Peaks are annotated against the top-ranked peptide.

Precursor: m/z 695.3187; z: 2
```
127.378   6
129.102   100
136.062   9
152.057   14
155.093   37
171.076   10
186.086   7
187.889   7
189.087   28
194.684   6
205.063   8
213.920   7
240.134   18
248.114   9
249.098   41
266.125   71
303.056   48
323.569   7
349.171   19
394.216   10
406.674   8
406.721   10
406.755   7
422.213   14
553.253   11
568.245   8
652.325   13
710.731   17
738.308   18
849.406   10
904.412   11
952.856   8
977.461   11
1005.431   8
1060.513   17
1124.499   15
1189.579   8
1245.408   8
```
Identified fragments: 349.171 is y3; 738.308 is y7; 1124.499 is y11; 266.125 is b2; 422.213 is b4; 553.253 is b5; 652.325 is b6; 904.412 is y9-CH4SO; 1060.513 is y11-CH4SO; 248.114 is b2-H2O; 249.098 is b2-NH3; 849.406 is b9-CH4SO; 977.461 is b10-CH4SO; 394.216 is a4
Candidate peptides:
#1 HQGVMVGM(ox)GQKDS 85%
Mods: oxidation on M8; Intensity explained: 41%; Cleavages seen: 5 of 12; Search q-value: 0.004; Order taken from the database: H1-Q2, G3-V4, G7-Q10, K11-S13

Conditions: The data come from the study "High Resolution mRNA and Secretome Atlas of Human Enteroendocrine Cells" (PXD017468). The biological source of the sample is Homo sapiens. Recorded for this sample: material: organoid conditioned medium; treatment: forskolin; dose: 10 µM; time: 24 h secretion after 5 days differentiation; extract: 10 kDa filtrate, endogenous peptides. Protease used: trypsin. The mass spectrometer used was Q Exactive HF, with HCD as the fragmentation method.